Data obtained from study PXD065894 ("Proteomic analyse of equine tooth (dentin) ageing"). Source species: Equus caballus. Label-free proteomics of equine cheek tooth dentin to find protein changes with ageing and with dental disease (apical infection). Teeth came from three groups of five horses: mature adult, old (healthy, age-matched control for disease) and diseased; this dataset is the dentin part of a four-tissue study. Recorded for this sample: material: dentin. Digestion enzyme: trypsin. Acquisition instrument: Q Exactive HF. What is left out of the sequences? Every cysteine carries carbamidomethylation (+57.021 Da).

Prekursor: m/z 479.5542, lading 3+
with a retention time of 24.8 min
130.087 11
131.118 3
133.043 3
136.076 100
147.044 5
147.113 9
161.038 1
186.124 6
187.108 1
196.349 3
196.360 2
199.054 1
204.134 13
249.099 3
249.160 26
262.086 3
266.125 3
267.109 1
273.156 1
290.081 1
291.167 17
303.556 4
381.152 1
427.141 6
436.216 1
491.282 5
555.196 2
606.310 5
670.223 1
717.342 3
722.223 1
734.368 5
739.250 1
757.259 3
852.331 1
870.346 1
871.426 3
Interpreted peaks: 130.087 y1-NH3 | 133.043 Imm-C(cam) | 136.076 Imm-Y | 147.113 y1 | 186.124 y2-H2O | 187.108 y2-NH3 | 204.134 y2 | 249.099 int EH-H2O | 249.160 a2 | 262.086 int CE-CO | 266.125 int HQ | 267.109 int EH | 273.156 y3-H2O | 290.081 int CE | 291.167 y3 | 381.152 int HQD | 427.141 int CEH | 436.216 y8++ | 491.282 y5 | 555.196 int CEHQ | 606.310 y6 | 717.342 y7-NH3 | 734.368 y7 | 871.426 y8
Call: YICEHQDSISGK - 99%
Molecular formula: C60H93N17O22S
Theoretical neutral mass: 1435.6402 Da
Mass error: +0.4 ppm
Share of listed intensity explained: 89%
Bonds covered: 7 of 11
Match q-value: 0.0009
Taxon: Equus caballus
Neutral mass: 1435.641 Da
Residues whose order the peaks leave open: Y1-E4, S8-I9